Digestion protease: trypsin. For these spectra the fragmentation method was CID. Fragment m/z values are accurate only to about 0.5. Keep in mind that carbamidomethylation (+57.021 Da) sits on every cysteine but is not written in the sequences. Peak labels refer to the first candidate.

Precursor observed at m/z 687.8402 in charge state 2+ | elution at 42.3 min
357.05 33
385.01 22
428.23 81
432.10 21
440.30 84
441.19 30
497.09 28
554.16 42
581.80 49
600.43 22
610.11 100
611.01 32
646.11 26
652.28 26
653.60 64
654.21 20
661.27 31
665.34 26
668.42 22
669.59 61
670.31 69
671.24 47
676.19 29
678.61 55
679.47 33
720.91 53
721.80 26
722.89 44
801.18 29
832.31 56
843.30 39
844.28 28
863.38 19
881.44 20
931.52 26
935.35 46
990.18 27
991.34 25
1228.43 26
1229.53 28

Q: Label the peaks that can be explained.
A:
mz,ion
440.30,y4
497.09,y5 +G
554.16,y6 +G
843.30,y8 +CE
990.18,y9 +F
610.11,y11++ +VE
385.01,b4
935.35,b9
1228.43,b12 +PPV
665.34,y7-H2O
678.61,parent-H2O++
441.19,y4 iso1

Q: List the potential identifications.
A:
- GVVEFCEGGPPVK	0.99